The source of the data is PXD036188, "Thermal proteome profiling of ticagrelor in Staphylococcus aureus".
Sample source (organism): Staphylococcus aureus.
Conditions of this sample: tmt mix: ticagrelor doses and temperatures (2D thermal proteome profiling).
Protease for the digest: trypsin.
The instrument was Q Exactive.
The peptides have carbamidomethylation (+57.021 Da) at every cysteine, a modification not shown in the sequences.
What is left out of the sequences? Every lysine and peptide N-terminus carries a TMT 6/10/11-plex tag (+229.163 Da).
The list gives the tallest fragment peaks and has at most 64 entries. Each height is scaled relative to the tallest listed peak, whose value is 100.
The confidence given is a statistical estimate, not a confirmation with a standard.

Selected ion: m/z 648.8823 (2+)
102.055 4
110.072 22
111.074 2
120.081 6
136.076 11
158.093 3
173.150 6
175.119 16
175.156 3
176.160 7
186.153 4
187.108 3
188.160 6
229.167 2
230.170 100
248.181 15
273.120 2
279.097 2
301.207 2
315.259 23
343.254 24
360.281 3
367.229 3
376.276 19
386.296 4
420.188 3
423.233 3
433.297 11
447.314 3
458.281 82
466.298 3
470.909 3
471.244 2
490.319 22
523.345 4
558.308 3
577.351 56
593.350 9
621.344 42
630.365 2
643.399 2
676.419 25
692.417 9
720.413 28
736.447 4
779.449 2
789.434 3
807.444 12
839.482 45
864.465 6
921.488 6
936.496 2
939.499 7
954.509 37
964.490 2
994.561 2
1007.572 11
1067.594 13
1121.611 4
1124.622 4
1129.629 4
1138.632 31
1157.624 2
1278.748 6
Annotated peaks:
376.276 → y1
433.297 → y2
490.319 → y3
577.351 → y4
676.419 → y5
839.482 → y6
954.509 → y7
343.254 → b1
458.281 → b2
621.344 → b3
720.413 → b4
807.444 → b5
864.465 → b6
921.488 → b7
936.496 → y7-H2O
789.434 → b5-H2O
315.259 → a1
593.350 → a3
692.417 → a4
779.449 → a5
187.108 → internal-VS
279.097 → internal-DY
136.076 → imm Y
230.170 → cleaved tag
Assignment: IDYVSGGK - very strong
Molecular formula: C53[13C]8H99N11[15N]2O17
Theoretical neutral mass: 1295.7491 Da
Share of listed intensity explained: 72%
Bonds covered: 7 of 7
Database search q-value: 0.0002
Residues whose order the peaks leave open: none